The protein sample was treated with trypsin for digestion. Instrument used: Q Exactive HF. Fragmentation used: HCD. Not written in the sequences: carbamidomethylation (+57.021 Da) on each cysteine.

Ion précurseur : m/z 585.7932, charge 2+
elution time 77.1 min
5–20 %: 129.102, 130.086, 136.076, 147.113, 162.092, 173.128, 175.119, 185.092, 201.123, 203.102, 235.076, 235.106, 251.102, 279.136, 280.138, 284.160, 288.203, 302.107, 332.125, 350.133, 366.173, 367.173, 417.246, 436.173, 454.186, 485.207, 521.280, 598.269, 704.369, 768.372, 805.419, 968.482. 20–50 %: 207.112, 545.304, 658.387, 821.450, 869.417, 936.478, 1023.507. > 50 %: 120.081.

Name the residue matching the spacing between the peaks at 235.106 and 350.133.
The gap amounts to 115.027; the matching residue is aspartate (D) at residue mass 115.027.

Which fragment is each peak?
175.119 y1 +R; 288.203 y2 +I; 417.246 y3 +E; 545.304 y4 +Q; 658.387 y5 +L; 821.450 y6 +Y; 936.478 y7 +D; 1023.507 y8 +S; 235.106 b2 +FS; 350.133 b3 +D; 332.125 b3-H2O; 207.112 a2; 120.081 imm F; 136.076 imm Y

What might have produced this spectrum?
  FSDYLQEIR: 99%

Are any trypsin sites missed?
The peptide contains none.

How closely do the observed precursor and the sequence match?
Taking 585.7931 as the calculated m/z, the error equals +0.1 ppm.

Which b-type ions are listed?
b2 and b3.

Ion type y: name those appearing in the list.
y1, y2, y3, y4, y5, y6, y7 and y8.